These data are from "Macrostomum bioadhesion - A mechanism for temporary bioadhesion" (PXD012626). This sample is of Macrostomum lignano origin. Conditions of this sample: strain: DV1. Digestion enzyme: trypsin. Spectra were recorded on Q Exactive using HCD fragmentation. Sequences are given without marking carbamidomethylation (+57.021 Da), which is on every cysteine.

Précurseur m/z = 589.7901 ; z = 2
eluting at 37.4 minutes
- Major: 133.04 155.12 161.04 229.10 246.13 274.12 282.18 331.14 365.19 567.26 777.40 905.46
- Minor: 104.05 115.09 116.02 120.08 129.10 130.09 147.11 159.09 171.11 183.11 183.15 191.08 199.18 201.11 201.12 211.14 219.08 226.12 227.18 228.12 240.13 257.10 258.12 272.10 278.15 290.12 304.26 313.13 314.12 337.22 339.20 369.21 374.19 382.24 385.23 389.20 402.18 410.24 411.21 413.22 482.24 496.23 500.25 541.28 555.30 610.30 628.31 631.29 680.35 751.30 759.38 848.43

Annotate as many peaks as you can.
104.05,Imm-M
129.10,y1-H2O
130.09,y1-NH3
133.04,a1
147.11,y1
171.11,internal-LG
183.15,internal-PL-CO
191.08,internal-MS-CO
211.14,internal-PL
219.08,internal-MS
226.12,internal-GAP
246.13,a2
272.10,internal-AMS-H2O
274.12,b2
278.15,y2
282.18,internal-APL
290.12,internal-AMS
313.13,b3-H2O
331.14,b3
339.20,internal-LGAP
365.19,y3
374.19,a4
389.20,y7^2
402.18,b4
413.22,internal-PLAM
496.23,y4
500.25,internal-PLAMS
567.26,y5
631.29,internal-PLAMSM
680.35,y6
759.38,y7-H2O
777.40,y7
848.43,y8
905.46,y9

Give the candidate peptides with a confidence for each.
CLGAPLAMSMK - 99%

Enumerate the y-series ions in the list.
y1, y2, y3, y4, y5, y6, y7, y8 and y9.

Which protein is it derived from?
Uncharacterized protein (BOX15_Mlig025292g1, A0A267EGT8), residues 136 to 146; number of other genes with the same peptide: 1.

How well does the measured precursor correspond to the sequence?
The error is -0.1 ppm relative to the theoretical m/z of 589.7902.